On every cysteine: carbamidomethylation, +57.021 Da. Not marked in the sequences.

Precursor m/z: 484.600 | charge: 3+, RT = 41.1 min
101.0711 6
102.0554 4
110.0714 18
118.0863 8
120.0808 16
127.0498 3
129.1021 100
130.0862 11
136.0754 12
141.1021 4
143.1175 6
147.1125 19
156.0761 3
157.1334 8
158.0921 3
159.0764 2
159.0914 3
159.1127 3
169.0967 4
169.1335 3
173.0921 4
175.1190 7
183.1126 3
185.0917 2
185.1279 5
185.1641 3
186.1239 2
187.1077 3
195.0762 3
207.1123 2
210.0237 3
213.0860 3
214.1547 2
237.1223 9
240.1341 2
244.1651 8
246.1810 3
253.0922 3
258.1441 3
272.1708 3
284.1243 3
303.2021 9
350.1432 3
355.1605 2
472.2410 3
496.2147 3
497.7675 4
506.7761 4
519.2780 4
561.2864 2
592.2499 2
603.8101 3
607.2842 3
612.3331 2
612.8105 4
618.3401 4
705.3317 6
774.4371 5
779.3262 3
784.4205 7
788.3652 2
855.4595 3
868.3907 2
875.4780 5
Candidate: VKPDHTGVVTDGVK
Confidence: firm, 99%
PTMs: none; Formula: C63H106N18O21; Monoisotopic mass: 1450.7780 Da; From protein: Electron transfer flavoprotein subunit beta (etfb, Q7ZV76); Location: 21-34; Taxon: Danio rerio; Measured neutral mass: 1450.778 Da
Annotated peaks:
110.0714,imm H
129.1021,y1-H2O
130.0862,y1-NH3
147.1125,y1
240.1341,internal-TGV-H2O
246.1810,y2
258.1441,internal-TGV
303.2021,y3
350.1432,internal-PDH
497.7675,y10-H2O++
506.7761,y10++
519.2780,y5
603.8101,b12++
607.2842,internal-PDHTGV
612.8105,y12++
618.3401,y6
774.4371,y8
875.4780,y9

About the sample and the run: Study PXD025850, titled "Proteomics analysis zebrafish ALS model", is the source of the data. The sample was taken from Danio rerio. Larvae lysed, TCA/acetone precipitation, urea, DTT reduction, iodoacetamide alkylation, trypsin digestion, C18 ZipTip cleanup; Easy-nLC II nanoLC on C18 column coupled to Q Exactive, data-dependent top17, 140 min gradient. The sample: material: whole larvae; time: 6 days post fertilization. Enzyme: trypsin. The instrument used was Q Exactive.